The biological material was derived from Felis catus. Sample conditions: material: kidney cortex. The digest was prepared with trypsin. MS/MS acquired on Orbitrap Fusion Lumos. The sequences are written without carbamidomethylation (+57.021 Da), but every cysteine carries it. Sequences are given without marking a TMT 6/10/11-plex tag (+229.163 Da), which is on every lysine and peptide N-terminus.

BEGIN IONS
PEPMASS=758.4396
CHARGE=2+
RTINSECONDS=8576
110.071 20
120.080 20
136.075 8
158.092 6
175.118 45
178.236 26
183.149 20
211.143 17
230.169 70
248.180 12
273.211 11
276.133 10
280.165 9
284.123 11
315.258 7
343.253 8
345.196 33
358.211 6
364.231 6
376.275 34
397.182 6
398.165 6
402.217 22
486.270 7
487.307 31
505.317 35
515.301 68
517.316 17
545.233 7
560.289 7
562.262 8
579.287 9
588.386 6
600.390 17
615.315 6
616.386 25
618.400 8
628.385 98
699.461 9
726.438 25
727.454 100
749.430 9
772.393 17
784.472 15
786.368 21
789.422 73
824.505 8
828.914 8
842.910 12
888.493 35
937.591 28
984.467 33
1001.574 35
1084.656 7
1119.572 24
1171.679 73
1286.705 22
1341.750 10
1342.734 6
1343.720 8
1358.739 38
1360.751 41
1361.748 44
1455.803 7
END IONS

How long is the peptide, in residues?
The peptide is 11 residues long.

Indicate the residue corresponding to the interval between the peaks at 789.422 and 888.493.
A gap of 99.071 fits valine (V), residue mass 99.068.

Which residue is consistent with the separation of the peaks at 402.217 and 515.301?
Observed difference: 113.084. Matching residue: leucine or isoleucine (L/I). Residue mass: 113.084.

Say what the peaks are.
175.118 -> y1 | 579.287 -> y4 | 789.422 -> y6 | 888.493 -> y7 | 1001.574 -> y8 | 1171.679 -> y10 | 345.196 -> b1 | 402.217 -> b2 | 515.301 -> b3 | 628.385 -> b4 | 727.454 -> b5 | 824.505 -> b6 | 937.591 -> b7 | 1084.656 -> b8 | 1341.750 -> b10 | 158.092 -> y1-NH3 | 562.262 -> y4-NH3 | 772.393 -> y6-NH3 | 487.307 -> a3 | 600.390 -> a4 | 699.461 -> a5 | 749.430 -> parent-H2O 2+ | 183.149 -> int. PI-CO | 211.143 -> int. PI | 276.133 -> int. FQ | 358.211 -> int. PIF | 486.270 -> int. PIFQ | 615.315 -> int. PIFQE | 120.080 -> immonium F | 230.169 -> cleaved tag

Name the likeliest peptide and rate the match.
DGLIVPIFQER [firm]

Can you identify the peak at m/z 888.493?
m/z 888.493 is identified as y7, representing the last 7 residues (VPIFQER), charge 1+.

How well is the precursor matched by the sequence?
That is an error of -0.9 ppm, since the calculated m/z is 758.4403.